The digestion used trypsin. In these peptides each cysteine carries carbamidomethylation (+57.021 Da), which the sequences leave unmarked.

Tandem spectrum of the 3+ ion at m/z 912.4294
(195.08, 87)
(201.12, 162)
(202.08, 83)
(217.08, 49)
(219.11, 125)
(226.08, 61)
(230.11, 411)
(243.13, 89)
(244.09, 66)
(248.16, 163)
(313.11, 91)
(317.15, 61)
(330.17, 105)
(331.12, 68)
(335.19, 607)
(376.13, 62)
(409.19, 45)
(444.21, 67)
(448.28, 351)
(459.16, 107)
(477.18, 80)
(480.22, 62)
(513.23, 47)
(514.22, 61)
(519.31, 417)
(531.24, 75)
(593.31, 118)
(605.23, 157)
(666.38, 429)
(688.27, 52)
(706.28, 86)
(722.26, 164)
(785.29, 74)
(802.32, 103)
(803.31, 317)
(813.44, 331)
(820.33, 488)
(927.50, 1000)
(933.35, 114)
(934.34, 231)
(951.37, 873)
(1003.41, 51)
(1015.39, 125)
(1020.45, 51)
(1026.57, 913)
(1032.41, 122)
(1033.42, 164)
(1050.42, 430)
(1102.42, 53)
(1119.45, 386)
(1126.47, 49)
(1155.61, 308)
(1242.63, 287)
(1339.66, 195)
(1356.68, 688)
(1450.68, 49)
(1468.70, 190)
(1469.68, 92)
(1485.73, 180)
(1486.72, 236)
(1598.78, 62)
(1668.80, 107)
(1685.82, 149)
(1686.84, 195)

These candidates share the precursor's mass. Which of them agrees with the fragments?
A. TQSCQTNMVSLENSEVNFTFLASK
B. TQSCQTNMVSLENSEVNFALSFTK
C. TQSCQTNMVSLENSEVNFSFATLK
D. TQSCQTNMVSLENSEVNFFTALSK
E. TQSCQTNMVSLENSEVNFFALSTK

Answer: E

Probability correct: 99%
Interpreted peaks: 201.12 (int. SL); 202.08 (int. NS); 217.08 (int. SE); 219.11 (int. FA); 226.08 (int. EN-H2O); 230.11 (b2); 243.13 (int. LE); 244.09 (int. EN); 248.16 (y2); 313.11 (int. ENS-H2O); 317.15 (b3); 330.17 (int. SLE); 331.12 (int. ENS); 335.19 (y3); 376.13 (int. QSC); 409.19 (int. NFF); 448.28 (y4); 459.16 (b4-H2O); 477.18 (b4); 480.22 (int. NFFA); 519.31 (y5); 605.23 (b5); 666.38 (y6); 688.27 (b6-H2O); 706.28 (b6); 802.32 (b7-H2O); 803.31 (b7-NH3); 813.44 (y7); 820.33 (b7); 927.50 (y8); 933.35 (b8-H2O); 934.34 (b8-NH3); 951.37 (b8); 1026.57 (y9); 1032.41 (b9-H2O); 1033.42 (b9-NH3); 1050.42 (b9); 1119.45 (b10-H2O); 1155.61 (y10); 1242.63 (y11); 1339.66 (y12-NH3); 1356.68 (y12); 1468.70 (y13-NH3); 1485.73 (y13); 1486.72 (y13 13C); 1598.78 (y14); 1668.80 (y15-NH3); 1685.82 (y15)